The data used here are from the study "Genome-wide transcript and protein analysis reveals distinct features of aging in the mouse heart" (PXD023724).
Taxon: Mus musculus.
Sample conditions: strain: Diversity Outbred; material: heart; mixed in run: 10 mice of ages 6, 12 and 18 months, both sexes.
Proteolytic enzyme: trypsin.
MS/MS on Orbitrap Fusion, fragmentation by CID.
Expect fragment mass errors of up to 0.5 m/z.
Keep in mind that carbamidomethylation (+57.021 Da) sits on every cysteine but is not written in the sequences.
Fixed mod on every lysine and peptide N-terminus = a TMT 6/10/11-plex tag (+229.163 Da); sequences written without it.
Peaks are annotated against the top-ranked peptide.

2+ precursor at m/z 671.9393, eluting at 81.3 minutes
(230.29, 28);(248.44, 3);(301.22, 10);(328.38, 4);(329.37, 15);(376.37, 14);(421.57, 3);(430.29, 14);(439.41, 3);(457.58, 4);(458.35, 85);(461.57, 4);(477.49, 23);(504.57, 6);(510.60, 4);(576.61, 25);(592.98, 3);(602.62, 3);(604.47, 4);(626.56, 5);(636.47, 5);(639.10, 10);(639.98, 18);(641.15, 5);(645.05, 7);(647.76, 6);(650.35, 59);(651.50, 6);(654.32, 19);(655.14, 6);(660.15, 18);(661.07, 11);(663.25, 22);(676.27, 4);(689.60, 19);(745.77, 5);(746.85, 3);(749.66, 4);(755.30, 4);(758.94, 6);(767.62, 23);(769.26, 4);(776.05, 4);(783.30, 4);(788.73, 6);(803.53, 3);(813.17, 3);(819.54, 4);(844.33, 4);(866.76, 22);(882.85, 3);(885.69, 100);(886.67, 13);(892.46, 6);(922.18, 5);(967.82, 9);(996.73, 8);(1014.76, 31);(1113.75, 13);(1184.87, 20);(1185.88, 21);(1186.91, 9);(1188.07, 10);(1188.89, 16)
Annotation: [(376.37, "y_1"), (477.49, "y_2"), (576.61, "y_3"), (689.60, "y_4"), (788.73, "y_5"), (885.69, "y_6"), (1014.76, "y_7"), (329.37, "b_1"), (458.35, "b_2"), (767.62, "b_5"), (866.76, "b_6"), (967.82, "b_7"), (996.73, "y_7-18"), (636.47, "b_4-18"), (749.66, "b_5-18"), (301.22, "a_1"), (430.29, "a_2"), (626.56, "a_4"), (663.25, "precursor-18(2+)"), (886.67, "y_6 13C")]
Top candidate: VEPVLVTK, near certain
Modified residues: only the fixed ones
Elemental formula: C57[13C]8H113N11[15N]2O16
Theoretical neutral mass: 1341.8637 Da
Error: +0.2 ppm
Backbone bonds with an ion: 7 of 7
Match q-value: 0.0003
Protein: Kinectin (Ktn1, Q61595)